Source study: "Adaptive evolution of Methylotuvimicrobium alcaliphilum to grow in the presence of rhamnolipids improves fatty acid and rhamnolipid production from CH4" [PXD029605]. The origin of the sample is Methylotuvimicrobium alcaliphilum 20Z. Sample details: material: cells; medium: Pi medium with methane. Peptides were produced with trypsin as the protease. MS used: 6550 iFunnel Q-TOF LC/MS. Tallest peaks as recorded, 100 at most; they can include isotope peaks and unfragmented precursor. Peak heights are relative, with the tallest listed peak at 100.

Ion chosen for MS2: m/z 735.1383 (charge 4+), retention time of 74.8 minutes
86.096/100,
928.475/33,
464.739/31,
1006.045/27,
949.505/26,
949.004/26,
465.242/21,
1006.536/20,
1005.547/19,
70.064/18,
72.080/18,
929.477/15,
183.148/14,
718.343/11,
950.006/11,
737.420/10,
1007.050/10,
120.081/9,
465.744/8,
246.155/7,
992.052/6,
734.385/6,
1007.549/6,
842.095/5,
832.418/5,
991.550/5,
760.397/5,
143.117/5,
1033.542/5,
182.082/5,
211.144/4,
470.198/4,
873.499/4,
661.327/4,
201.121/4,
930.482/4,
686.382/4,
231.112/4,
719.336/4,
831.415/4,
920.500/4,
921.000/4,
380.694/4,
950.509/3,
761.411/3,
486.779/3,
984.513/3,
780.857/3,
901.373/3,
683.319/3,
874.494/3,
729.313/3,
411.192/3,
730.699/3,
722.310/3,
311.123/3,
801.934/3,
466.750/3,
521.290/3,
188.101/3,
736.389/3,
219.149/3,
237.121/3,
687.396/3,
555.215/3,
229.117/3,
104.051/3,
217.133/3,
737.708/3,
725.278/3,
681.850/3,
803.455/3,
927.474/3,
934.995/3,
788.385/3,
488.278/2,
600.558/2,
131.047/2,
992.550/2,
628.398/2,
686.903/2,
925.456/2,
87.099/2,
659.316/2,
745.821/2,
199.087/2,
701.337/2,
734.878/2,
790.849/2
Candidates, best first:
1. RLDFEVIVIERPWGEGIPLDDLEAR (99%)
Modified residues: none
Formula: C133H209N35O40
Calculated monoisotopic mass: 2936.5396 Da
Mass error: -5.3 ppm
Backbone bonds with an ion: 12 of 24
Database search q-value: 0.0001
Source protein: Serine-glyoxylate aminotransferase (sgaA, G4T3S7)
Protein positions: 100-124
Measured neutral mass: 2936.524 Da
Peak identities:
70.064 → Imm-P
72.080 → Imm-V
86.096 → Imm-L/I
87.099 → Imm-L/I+i
120.081 → Imm-F
183.148 → int(IP-CO)
188.101 → y3²⁺
201.121 → int(LD-CO)
211.144 → int(IP)
229.117 → int(LD)
246.155 → y2
464.739 → y8²⁺
465.242 → y8²⁺+i
465.744 → y8²⁺+2i
486.779 → b8²⁺
488.278 → y4
521.290 → y9²⁺
661.327 → b5
718.343 → y6
760.397 → b6
831.415 → y7
873.499 → b7
920.500 → b15²⁺
921.000 → b15²⁺+i
928.475 → y8
929.477 → y8+i
930.482 → y8+2i
949.004 → b16²⁺
949.505 → b16²⁺+i
950.006 → b16²⁺+2i
950.509 → b16²⁺+3i
1005.547 → b17²⁺
1006.045 → b17²⁺+i